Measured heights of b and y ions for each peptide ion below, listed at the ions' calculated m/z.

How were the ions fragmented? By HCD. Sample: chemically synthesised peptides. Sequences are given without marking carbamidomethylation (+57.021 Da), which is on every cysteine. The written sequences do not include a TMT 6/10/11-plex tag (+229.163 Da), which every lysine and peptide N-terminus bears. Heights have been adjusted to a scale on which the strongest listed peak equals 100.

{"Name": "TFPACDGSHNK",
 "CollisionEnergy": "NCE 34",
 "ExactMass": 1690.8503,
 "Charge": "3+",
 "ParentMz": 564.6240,
 "ms2": [[314.192, 84, "y3++"], [331.218, 13, "b1"], [357.708, 15, "y4++"], [376.276, 34, "y1"], [386.219, 59, "y5++"], [443.733, 8, "y6++"], [478.286, 50, "b2"], [490.319, 100, "y2"], [523.748, 9, "y7++"], [575.339, 2, "b3"], [601.777, 11, "b9++"], [607.793, 28, "y9++"], [627.378, 25, "y3"], [646.376, 34, "b4"], [658.798, 10, "b10++"], [681.327, 9, "y10++"], [714.410, 6, "y4"], [771.431, 7, "y5"], [806.407, 8, "b5"], [886.458, 6, "y6"], [921.434, 34, "b6"], [978.455, 11, "b7"], [1046.489, 2, "y7"], [1065.487, 23, "b8"], [1214.578, 3, "y9"]]}

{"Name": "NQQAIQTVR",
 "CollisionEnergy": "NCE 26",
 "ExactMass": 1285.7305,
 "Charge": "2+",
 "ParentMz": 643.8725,
 "ms2": [[175.119, 100, "y1"], [274.187, 25, "y2"], [344.213, 27, "b1"], [472.272, 24, "b2"], [671.367, 21, "b4"], [784.451, 40, "b5"], [815.473, 15, "y7"], [912.510, 26, "b6"], [943.532, 33, "y8"], [1013.558, 35, "b7"], [1112.626, 47, "b8"]]}

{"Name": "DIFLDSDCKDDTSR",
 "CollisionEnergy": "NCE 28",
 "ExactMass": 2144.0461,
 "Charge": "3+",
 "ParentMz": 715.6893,
 "ms2": [[175.119, 8, "y1"], [262.151, 2, "y2"], [345.197, 12, "b1"], [363.199, 48, "y3"], [458.281, 6, "b2"], [475.759, 2, "y6++"], [478.226, 23, "y4"], [555.774, 59, "y7++"], [605.350, 6, "b3"], [613.288, 2, "y8++"], [656.804, 100, "y9++"], [714.317, 5, "y10++"], [718.434, 5, "b4"], [770.859, 3, "y11++"], [776.908, 5, "b9++"], [833.461, 33, "b5"], [834.421, 32, "b10++"], [844.393, 8, "y12++"], [891.935, 41, "b11++"], [900.935, 10, "y13++"], [985.974, 5, "b13++"], [1035.520, 12, "b7"]]}

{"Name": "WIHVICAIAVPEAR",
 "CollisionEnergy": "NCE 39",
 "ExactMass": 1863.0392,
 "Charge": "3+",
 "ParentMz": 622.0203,
 "ms2": [[175.119, 9, "y1"], [236.629, 2, "y4++"], [246.156, 21, "y2"], [333.700, 100, "b3++"], [383.234, 35, "b4++"], [416.250, 11, "b1"], [439.776, 11, "b5++"], [472.251, 19, "y4"], [519.791, 12, "b6++"], [529.334, 34, "b2"], [555.310, 8, "b7++"], [571.320, 8, "y5"], [611.852, 1, "b8++"], [642.357, 21, "y6"], [666.393, 28, "b3"], [755.441, 10, "y7"], [765.461, 7, "b4"], [826.478, 10, "y8"], [878.545, 2, "b5"], [986.509, 13, "y9"], [1099.593, 5, "y10"]]}

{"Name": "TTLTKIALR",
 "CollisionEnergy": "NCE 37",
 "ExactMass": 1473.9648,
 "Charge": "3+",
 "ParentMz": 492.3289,
 "ms2": [[175.119, 66, "y1"], [288.203, 4, "y2"], [331.218, 9, "b1"], [359.240, 6, "y3"], [432.266, 15, "b2"], [465.819, 6, "y6++"], [472.324, 8, "y4"], [502.331, 100, "b5++"], [522.361, 9, "y7++"], [558.873, 64, "b6++"], [572.884, 31, "y8++"], [594.392, 99, "b7++"], [646.397, 6, "b4"], [650.934, 46, "b8++"], [829.582, 2, "y5"], [930.630, 5, "y6"], [1003.655, 1, "b5"], [1043.714, 2, "y7"]]}

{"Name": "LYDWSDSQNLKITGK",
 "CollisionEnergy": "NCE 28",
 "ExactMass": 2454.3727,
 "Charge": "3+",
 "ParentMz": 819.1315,
 "ms2": [[343.254, 34, "b1"], [376.276, 7, "y1"], [433.297, 17, "y2"], [502.847, 18, "y5++"], [506.318, 12, "b2"], [534.345, 30, "y3"], [559.389, 13, "y6++"], [616.411, 10, "y7++"], [621.345, 68, "b3"], [647.429, 24, "y4"], [680.440, 6, "y8++"], [723.956, 100, "y9++"], [781.469, 10, "y10++"], [807.424, 8, "b4"], [824.985, 16, "y11++"], [894.456, 3, "b5"], [904.983, 29, "b11++"], [918.025, 67, "y12++"], [961.525, 16, "b12++"], [975.538, 12, "y13++"], [1004.687, 6, "y5"], [1009.483, 25, "b6"], [1012.049, 5, "b13++"], [1040.559, 2, "b14++"], [1057.070, 24, "y14++"], [1096.515, 2, "b7"], [1338.616, 2, "b9"]]}

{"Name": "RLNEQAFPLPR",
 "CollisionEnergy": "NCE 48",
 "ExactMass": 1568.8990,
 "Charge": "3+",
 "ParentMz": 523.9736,
 "ms2": [[175.119, 46, "y1"], [193.639, 14, "b1++"], [241.658, 6, "y4++"], [250.181, 1, "b2++"], [272.172, 53, "y2"], [307.203, 10, "b3++"], [371.724, 42, "b4++"], [385.256, 14, "y3"], [386.271, 8, "b1"], [435.753, 100, "b5++"], [471.272, 60, "b6++"], [482.309, 83, "y4"], [499.355, 5, "b2"], [544.806, 17, "b7++"], [593.333, 2, "b8++"], [613.398, 4, "b3"], [629.377, 14, "y5"], [700.414, 14, "y6"], [742.441, 13, "b4"], [828.473, 5, "y7"], [870.500, 9, "b5"], [941.537, 7, "b6"], [957.515, 2, "y8"], [1071.558, 1, "y9"], [1088.605, 2, "b7"]]}

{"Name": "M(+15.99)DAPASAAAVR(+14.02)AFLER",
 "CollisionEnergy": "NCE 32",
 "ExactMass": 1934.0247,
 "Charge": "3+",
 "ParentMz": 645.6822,
 "ms2": [[175.119, 100, "y1"], [304.162, 4, "y2"], [377.206, 7, "b1"], [417.246, 3, "y3"], [452.772, 1, "y7++"], [492.233, 22, "b2"], [523.809, 2, "y9++"], [559.327, 3, "y10++"], [563.270, 19, "b3"], [564.314, 8, "y4"], [635.351, 30, "y5"], [638.362, 3, "y12++"], [650.848, 4, "b11++"], [686.888, 35, "y13++"], [722.407, 85, "y14++"], [731.360, 6, "b5"], [759.900, 4, "b13++"], [779.920, 30, "y15++"], [816.443, 10, "b14++"], [818.392, 3, "b6"], [880.964, 35, "b15++"]]}

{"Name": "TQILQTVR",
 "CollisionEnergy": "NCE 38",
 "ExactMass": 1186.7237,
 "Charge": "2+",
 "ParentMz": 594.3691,
 "ms2": [[175.119, 64, "y1"], [274.187, 6, "y2"], [331.218, 19, "b1"], [365.235, 14, "y6++"], [375.235, 5, "y3"], [459.276, 34, "b2"], [503.294, 9, "y4"], [572.361, 100, "b3"], [616.378, 16, "y5"], [685.445, 44, "b4"], [729.462, 15, "y6"], [813.503, 39, "b5"], [857.520, 33, "y7"], [914.551, 21, "b6"], [1013.619, 13, "b7"]]}

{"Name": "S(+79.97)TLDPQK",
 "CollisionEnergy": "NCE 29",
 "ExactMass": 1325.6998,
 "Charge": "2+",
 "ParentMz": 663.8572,
 "ms2": [[376.276, 11, "y1"], [397.169, 8, "b1"], [504.334, 1, "y2"], [601.387, 100, "y3"], [611.300, 4, "b3"], [716.414, 5, "y4"], [726.327, 44, "b4"], [829.498, 2, "y5"], [930.546, 5, "y6"]]}

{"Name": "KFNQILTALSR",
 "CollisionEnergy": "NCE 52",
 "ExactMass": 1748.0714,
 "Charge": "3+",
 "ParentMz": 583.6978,
 "ms2": [[175.119, 100, "y1"], [262.151, 16, "y2"], [294.218, 29, "b1++"], [367.752, 18, "b2++"], [375.235, 11, "y3"], [424.773, 62, "b3++"], [446.272, 19, "y4"], [488.803, 62, "b4++"], [545.345, 13, "b5++"], [547.320, 14, "y5"], [587.428, 10, "b1"], [601.887, 3, "b6++"], [660.404, 13, "y6"], [734.497, 2, "b2"], [773.488, 4, "y7"], [848.539, 7, "b3"], [976.598, 4, "b4"], [1015.589, 2, "y9"]]}